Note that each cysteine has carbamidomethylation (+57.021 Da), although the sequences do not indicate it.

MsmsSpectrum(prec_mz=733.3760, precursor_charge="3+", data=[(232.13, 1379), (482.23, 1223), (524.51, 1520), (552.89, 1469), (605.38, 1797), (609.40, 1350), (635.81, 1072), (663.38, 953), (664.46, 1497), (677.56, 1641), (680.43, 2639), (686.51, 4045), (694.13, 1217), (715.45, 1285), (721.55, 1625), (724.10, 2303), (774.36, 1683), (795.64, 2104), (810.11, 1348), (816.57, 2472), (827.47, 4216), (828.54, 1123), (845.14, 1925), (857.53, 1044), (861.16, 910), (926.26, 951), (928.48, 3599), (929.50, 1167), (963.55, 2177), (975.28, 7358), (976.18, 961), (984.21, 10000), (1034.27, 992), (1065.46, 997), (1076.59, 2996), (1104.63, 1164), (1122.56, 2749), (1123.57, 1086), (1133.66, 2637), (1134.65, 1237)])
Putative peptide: RSTIFPNFIGHTFAVYDGR (firm)
Mass error: -0.3 ppm
Intensity explained: 78%
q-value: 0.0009
From protein: Small ribosomal subunit protein uS19 (rpsS, A6QJ88)
Protein positions: 37-55
Order taken from the database: R1-F5, P6-N7, Y16-D17, G18-R19
Ion assignments: 232.13 is y2, 482.23 is b8^2+, 552.89 is y10-18^2+, 605.38 is b5, 609.40 is y5, 635.81 is b11^2+, 663.38 is y6-17, 677.56 is b12-18^2+, 680.43 is y6, 686.51 is b12^2+, 795.64 is b14^2+, 816.57 is b7, 827.47 is y7, 828.54 is y7 isotope, 845.14 is b15^2+, 928.48 is y8, 929.50 is y8 isotope, 963.55 is b8, 975.28 is b17-18^2+, 984.21 is b17^2+, 1065.46 is y9, 1076.59 is b9, 1122.56 is y10, 1123.57 is y10 isotope, 1133.66 is b10, 1134.65 is b10 isotope

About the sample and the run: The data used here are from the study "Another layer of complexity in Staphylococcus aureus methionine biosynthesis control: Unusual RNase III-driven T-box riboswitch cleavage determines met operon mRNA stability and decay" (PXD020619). Organism(s): Staphylococcus aureus subsp. aureus str. Newman. Experimental condition: strain: Newman; material: cells; medium: chemically defined medium without methionine; treatment: methionine addition after methionine deprivation; dose: 10 mM methionine. Digest: trypsin. Fragments were measured at unit resolution, so match them within 0.5 m/z.